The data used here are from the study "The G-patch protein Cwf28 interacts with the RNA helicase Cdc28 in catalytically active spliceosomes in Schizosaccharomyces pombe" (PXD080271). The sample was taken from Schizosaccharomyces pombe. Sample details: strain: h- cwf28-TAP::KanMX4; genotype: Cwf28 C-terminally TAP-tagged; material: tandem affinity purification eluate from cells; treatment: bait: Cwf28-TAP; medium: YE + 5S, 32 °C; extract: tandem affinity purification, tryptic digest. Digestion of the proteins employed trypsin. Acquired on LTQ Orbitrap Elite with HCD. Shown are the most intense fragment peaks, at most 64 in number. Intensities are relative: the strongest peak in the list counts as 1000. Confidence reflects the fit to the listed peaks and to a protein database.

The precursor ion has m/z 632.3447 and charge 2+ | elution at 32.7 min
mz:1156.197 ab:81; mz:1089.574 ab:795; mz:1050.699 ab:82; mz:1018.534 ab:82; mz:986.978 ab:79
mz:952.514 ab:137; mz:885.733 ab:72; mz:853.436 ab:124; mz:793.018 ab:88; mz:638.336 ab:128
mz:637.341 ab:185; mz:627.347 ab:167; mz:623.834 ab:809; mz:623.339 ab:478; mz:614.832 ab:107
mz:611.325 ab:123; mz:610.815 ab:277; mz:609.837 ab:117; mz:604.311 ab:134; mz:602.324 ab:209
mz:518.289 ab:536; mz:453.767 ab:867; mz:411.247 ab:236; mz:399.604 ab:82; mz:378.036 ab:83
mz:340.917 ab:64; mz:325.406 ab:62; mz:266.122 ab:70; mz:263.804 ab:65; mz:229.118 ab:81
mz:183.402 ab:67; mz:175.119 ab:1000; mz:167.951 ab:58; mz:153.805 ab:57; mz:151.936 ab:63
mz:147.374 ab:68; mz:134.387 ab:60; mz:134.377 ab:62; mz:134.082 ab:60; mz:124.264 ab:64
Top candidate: VEEIRPEVHR 0.99
Precursor error: +1.4 ppm | Intensity explained: 69% | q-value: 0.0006 | Source protein: Elongator complex protein 1 (elp1, O59704) | Position in protein: 1175-1184 | Organism: Schizosaccharomyces pombe | Order not shown by the fragments: V1-E2, I4-R5, P6-E7
Peak annotations: 175.119 is y1, 411.247 is y3, 637.341 is y5, 453.767 is y7++, 518.289 is y8++, 229.118 is b2, 627.347 is b5, 853.436 is b7, 952.514 is b8, 1089.574 is b9, 1018.534 is y8-NH3, 623.339 is precursor-H2O++, 623.834 is precursor-NH3++